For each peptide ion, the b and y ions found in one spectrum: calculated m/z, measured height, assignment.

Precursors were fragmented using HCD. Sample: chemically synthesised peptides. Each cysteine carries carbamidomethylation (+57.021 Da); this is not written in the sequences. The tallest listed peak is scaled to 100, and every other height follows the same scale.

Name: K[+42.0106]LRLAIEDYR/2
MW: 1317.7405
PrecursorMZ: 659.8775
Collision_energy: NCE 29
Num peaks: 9
175.119 5 y1
284.197 2 b2
338.182 100 y2
453.209 3 y3
766.373 2 y6
866.546 3 b7
879.457 2 y7
981.573 96 b8
1144.636 3 b9

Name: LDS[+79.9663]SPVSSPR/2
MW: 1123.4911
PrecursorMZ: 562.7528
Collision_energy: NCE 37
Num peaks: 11
175.119 10 y1
229.118 14 b2
272.172 12 y2
321.682 29 y6^2+
359.204 11 y3
396.117 2 b3
446.236 45 y4
545.304 31 y5
642.357 100 y6
729.389 17 y7
896.387 4 y8

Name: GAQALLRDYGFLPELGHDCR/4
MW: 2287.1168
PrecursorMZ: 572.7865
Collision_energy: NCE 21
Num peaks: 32
129.066 12 b2
257.124 15 b3
294.121 2 y4^2+
328.162 11 b4
328.484 4 y8^3+
335.150 7 y2
355.719 2 b7^2+
379.174 2 y6^2+
441.246 8 b5
492.222 38 y8^2+
494.764 4 b9^2+
523.275 4 b10^2+
548.764 9 y9^2+
578.939 16 y14^3+
596.809 3 b11^2+
616.633 34 y15^3+
622.298 4 y10^2+
644.257 3 y5
650.809 18 y11^2+
653.351 3 b12^2+
654.328 39 y16^3+
678.007 100 y17^3+
720.693 47 y18^3+
732.340 2 y12^2+
744.372 2 y19^3+
757.341 2 y6
766.399 1 b14^2+
789.854 4 y13^2+
825.458 2 b8
983.436 6 y8
1045.542 2 b10
1192.611 1 b11

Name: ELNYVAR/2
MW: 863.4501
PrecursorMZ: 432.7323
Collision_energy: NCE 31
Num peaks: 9
175.119 36 y1
243.134 8 b2
246.156 87 y2
254.648 2 y4^2+
345.224 74 y3
357.177 2 b3
508.288 62 y4
622.331 100 y5
735.415 5 y6

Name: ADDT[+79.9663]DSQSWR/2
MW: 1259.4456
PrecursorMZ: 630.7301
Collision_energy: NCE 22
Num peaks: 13
175.119 60 y1
187.071 34 b2
302.098 34 b3
361.198 37 y2
448.230 100 y3
537.698 31 y8^2+
576.289 27 y4
595.211 28 y9^2+
598.139 54 b5
663.321 95 y5
778.348 57 y6
959.362 18 y7
1074.389 18 y8

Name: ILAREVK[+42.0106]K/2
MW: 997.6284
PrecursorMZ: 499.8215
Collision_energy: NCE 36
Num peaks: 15
147.113 43 y1
227.175 19 b2
317.218 45 y2
386.737 7 y6^2+
416.287 6 y3
426.769 2 b7^2+
443.279 48 y7^2+
454.314 10 b4
545.329 4 y4
583.356 31 b5
682.425 45 b6
701.430 8 y5
772.468 100 y6
852.530 44 b7
885.552 73 y7

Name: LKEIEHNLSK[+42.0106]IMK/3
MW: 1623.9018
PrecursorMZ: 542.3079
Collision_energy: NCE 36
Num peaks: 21
147.113 99 y1
242.186 28 b2
278.153 92 y2
371.229 45 b3
375.711 14 b6^2+
391.237 29 y3
432.732 10 b7^2+
506.784 70 y8^2+
571.305 17 y9^2+
617.843 13 b10^2+
627.847 17 y10^2+
648.375 89 y5
692.369 100 y11^2+
756.416 87 y12^2+
761.459 80 y6
864.457 27 b7
875.502 96 y7
977.541 10 b8
1012.561 46 y8
1141.603 28 y9
1234.679 16 b10

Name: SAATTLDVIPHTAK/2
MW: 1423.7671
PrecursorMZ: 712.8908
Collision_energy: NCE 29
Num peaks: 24
147.113 5 y1
159.076 20 b2
218.150 5 y2
230.114 22 b3
319.198 9 y3
331.161 14 b4
432.209 6 b5
456.257 5 y4
497.290 2 y9^2+
545.293 2 b6
547.814 5 y10^2+
553.309 100 y5
598.338 7 y11^2+
633.856 8 y12^2+
660.320 8 b7
666.393 27 y6
759.388 8 b8
765.462 22 y7
872.472 2 b9
880.489 57 y8
993.573 42 y9
1094.620 33 y10
1195.668 14 y11
1266.705 4 y12

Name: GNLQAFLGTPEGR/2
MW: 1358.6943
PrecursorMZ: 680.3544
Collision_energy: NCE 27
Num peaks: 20
172.072 22 b2
175.119 1 y1
232.140 7 y2
285.156 24 b3
413.214 8 b4
458.236 48 y4
484.251 12 b5
538.280 6 y10^2+
559.283 17 y5
594.822 5 y11^2+
616.305 100 y6
631.320 10 b6
729.389 51 y7
744.404 8 b7
801.425 2 b8
876.457 61 y8
902.473 3 b9
947.495 58 y9
1075.553 17 y10
1188.637 1 y11

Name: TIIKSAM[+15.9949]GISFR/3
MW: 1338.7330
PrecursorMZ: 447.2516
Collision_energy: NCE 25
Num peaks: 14
175.119 3 y1
215.139 17 b2
272.179 3 b5^2+
322.187 1 y2
409.219 14 y3
506.766 20 y9^2+
522.303 3 y4
563.308 100 y10^2+
579.325 9 y5
619.850 7 y11^2+
726.360 2 y6
797.397 3 y7
818.444 1 b8
884.429 19 y8